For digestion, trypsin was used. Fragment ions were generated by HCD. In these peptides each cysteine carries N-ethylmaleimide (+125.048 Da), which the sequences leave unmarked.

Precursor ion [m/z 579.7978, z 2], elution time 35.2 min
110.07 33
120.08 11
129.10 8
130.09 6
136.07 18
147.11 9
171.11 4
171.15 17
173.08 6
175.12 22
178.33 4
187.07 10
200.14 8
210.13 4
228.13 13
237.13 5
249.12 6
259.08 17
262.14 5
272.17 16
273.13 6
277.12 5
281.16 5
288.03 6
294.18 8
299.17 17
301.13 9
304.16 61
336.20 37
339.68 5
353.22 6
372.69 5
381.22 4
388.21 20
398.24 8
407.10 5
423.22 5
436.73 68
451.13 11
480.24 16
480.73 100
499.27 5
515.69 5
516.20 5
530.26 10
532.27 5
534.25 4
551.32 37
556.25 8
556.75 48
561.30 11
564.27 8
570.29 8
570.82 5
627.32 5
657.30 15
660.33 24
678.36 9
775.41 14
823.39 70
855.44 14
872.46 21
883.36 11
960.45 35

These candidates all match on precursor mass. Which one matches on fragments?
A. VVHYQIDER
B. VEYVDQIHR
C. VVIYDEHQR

Pick A, VVHYQIDER.

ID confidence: 99%
Annotation:
175.12 y1
304.16 y2
532.27 y4
660.33 y5
823.39 y6
960.45 y7
480.73 y7^2
530.26 y8^2
336.20 b3
499.27 b4
627.32 b5
855.44 b7
171.15 a2
237.13 int VH
273.13 int HY-CO
301.13 int HY
110.07 imm. H
136.07 imm. Y